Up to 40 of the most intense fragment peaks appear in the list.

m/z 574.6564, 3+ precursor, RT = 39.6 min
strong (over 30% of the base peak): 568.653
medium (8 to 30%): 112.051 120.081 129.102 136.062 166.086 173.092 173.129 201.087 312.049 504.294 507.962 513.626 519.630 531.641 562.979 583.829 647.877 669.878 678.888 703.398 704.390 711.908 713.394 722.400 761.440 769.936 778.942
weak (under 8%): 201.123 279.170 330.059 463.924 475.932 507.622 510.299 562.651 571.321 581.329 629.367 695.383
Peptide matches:
1) EAVQKSRKVDSKSLF, 99%
PTMs: none | Calculated mass: 1720.9472 Da | Mass error: +0.1 ppm | Backbone bonds with an ion: 9 of 14 | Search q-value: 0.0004 | Source protein: Carbamoyl-phosphate synthase [ammonia], mitochondrial (CPS1, P31327) | Protein positions: 1475-1489 | Measured neutral mass: 1720.947 Da
Explained peaks: 568.653 precursor-H2O+++, 711.908 y12++, 647.877 y11++, 761.440 y13++, 507.962 y13+++, 678.888 b12++, 669.878 b12-H2O++, 166.086 y1, 201.087 b2, 531.641 y14+++, 778.942 b14++, 713.394 b13-H2O++, 769.936 b14-H2O++, 583.829 y10++, 703.398 y12-NH3++, 173.092 a2, 120.081 imm(F), 173.129 internal SL-CO, 722.400 b13++, 279.170 y2, 201.123 internal SL, 581.329 y5, 571.321 b10++

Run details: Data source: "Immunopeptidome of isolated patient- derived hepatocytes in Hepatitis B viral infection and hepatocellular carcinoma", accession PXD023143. Sample species: Homo sapiens. Recorded for this sample: extract: HLA-I bound peptides (immunoprecipitation). The peptides were measured without protease digestion. Tandem mass spectra were obtained on Orbitrap Fusion Lumos by means of HCD fragmentation.